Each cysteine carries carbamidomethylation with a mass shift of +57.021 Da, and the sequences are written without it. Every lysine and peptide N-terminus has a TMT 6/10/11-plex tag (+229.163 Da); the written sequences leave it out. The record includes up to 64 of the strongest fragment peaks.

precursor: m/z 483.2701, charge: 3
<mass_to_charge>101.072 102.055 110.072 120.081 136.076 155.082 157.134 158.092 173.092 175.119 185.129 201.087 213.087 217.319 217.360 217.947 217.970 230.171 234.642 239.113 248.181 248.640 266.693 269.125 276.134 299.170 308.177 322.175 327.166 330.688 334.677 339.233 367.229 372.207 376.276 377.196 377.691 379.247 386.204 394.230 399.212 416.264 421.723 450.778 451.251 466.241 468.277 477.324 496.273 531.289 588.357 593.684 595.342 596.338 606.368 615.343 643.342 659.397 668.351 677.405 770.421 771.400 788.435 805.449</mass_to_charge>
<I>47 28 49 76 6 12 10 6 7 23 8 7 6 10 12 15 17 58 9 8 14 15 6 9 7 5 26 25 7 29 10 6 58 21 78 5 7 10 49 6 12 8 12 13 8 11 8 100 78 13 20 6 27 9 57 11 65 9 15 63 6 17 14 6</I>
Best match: HEFQAETK [secure]
Mods: only the fixed ones; Calculated mass: 1446.7873 Da; Precursor mass error: +0.8 ppm; Explained intensity: 70%; Protein's organism: Rattus norvegicus; Measured neutral mass: 1446.788 Da; Residues the ladder does not order: none
Matched peaks: y1 376.276; y2 477.324; y3 606.368; y4 677.405; b1 367.229; b2 496.273; b2²⁺ 248.640; b3 643.342; b3²⁺ 322.175; b4 771.400; b4²⁺ 386.204; b5²⁺ 421.723; y3-H2O 588.357; y4-H2O 659.397; y5-NH3 788.435; y5-H2O²⁺ 394.230; b4-H2O²⁺ 377.196; b4-NH3²⁺ 377.691; a1 339.233; a2 468.277; a3 615.343; AE-CO internal 173.092; AE internal 201.087; FQ internal 276.134; imm(Q) 101.072; imm(E) 102.055; imm(H) 110.072; imm(F) 120.081; whole tag 230.171

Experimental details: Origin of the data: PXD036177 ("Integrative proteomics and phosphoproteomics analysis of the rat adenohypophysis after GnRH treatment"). Taxon: Rattus norvegicus. Experimental condition: material: adenohypophysis; multiplexed conditions: negative control and GnRH (gonadorelin) treated. The digesting enzyme was trypsin. Instrument used: Q Exactive HF. Fragmentation used: HCD.